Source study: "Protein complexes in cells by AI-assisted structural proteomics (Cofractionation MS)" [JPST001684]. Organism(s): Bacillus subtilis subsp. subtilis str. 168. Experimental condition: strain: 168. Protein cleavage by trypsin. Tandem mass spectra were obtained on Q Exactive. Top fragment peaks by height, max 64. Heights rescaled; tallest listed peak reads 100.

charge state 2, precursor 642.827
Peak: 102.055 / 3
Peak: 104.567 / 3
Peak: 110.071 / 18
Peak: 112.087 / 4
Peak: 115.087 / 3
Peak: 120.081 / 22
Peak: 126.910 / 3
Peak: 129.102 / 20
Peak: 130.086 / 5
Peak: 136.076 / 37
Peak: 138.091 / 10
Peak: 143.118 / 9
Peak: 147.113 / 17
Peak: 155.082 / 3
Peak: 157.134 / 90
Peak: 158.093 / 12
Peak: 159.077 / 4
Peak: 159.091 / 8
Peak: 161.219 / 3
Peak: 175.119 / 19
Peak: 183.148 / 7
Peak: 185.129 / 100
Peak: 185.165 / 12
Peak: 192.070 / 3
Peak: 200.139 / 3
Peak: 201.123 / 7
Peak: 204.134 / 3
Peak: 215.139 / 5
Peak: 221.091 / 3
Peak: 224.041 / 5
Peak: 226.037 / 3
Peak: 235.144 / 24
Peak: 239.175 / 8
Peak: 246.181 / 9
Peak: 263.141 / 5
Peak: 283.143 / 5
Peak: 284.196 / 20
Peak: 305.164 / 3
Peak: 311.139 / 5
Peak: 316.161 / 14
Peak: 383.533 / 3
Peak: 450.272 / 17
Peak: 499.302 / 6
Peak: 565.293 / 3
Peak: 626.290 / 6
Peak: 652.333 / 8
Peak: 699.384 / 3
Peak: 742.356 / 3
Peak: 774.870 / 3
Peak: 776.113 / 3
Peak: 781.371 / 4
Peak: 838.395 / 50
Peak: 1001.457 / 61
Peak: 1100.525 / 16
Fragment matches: 185.129 (b2), 157.134 (a2), 1001.457 (y9), 838.395 (y8), 136.076 (imm(Y)), 235.144 (internal VY-CO), 120.081 (imm(F)), 284.196 (b3), 129.102 (y1-H2O), 147.113 (y1), 450.272 (y4), 1100.525 (y10), 246.181 (y2), 652.333 (y6), 130.086 (y1-NH3), 263.141 (internal VY), 781.371 (y7), 221.091 (internal YG), 565.293 (y5), 102.055 (imm(E))
Peptide matches: {"ALVYGESDGFVK": "99%"}
Mods: none | Formula: C59H89N13O19 | Explained intensity: 71% | Backbone bonds with an ion: 9 of 11 | Order taken from the database: A1-L2, G9-F10